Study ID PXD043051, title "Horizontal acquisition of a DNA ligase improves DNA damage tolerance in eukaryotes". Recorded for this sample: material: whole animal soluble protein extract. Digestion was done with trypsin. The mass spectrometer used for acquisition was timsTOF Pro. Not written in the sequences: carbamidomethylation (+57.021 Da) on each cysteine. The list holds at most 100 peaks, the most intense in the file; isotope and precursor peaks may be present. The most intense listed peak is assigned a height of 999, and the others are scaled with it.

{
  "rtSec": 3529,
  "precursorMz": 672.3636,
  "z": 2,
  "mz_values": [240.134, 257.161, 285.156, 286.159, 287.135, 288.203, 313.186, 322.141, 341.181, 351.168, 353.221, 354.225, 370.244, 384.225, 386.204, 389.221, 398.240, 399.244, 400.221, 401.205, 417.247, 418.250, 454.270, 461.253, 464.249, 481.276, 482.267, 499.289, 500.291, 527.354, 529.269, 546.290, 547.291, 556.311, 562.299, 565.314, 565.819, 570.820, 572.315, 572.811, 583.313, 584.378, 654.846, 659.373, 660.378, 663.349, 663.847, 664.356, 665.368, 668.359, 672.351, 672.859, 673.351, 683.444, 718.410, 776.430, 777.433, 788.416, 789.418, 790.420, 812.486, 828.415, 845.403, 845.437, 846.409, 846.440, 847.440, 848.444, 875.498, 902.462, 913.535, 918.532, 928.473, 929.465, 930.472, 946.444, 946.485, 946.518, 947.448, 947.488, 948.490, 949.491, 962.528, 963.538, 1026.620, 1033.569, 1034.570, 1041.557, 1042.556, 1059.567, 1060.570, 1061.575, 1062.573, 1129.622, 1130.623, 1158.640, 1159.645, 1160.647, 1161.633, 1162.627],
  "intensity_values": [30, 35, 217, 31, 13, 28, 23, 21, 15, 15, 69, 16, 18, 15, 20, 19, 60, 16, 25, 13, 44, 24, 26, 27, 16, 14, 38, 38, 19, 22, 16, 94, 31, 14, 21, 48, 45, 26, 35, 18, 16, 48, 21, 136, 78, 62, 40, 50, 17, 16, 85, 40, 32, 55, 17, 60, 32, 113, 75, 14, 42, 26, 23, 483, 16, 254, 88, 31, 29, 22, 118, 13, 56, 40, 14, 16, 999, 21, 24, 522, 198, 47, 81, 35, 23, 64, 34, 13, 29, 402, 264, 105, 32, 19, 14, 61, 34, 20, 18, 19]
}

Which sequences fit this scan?
ANVITGELEELR (high, 99%)

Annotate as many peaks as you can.
* 288.203 = y(2)
* 417.247 = y(3)
* 546.290 = y(4)
* 659.373 = y(5)
* 788.416 = y(6)
* 845.437 = y(7)
* 946.485 = y(8)
* 1059.567 = y(9)
* 1158.640 = y(10)
* 285.156 = b(3)
* 398.240 = b(4)
* 499.289 = b(5)
* 556.311 = b(6)
* 400.221 = y(3)-NH3
* 828.415 = y(7)-NH3
* 928.473 = y(8)-H2O
* 929.465 = y(8)-NH3
* 1041.557 = y(9)-H2O
* 570.820 = y(10)-H2O^2
* 481.276 = b(5)-H2O
* 482.267 = b(5)-NH3
* 257.161 = a(3)
* 370.244 = a(4)
* 401.205 = int(ITGE)
* 286.159 = b(3) M+1
* 399.244 = b(4) M+1
* 418.250 = y(3) M+1
* 500.291 = b(5) M+1
* 547.291 = y(4) M+1
* 660.378 = y(5) M+1
* 789.418 = y(6) M+1
* 790.420 = y(6) M+2
* 846.440 = y(7) M+1
* 847.440 = y(7) M+2
* 848.444 = y(7) M+3
* 930.472 = y(8)-NH3 M+1
* 947.488 = y(8) M+1
* 948.490 = y(8) M+2
* 949.491 = y(8) M+3
* 1060.570 = y(9) M+1
* 1061.575 = y(9) M+2
* 1062.573 = y(9) M+3
* 1159.645 = y(10) M+1
* 1160.647 = y(10) M+2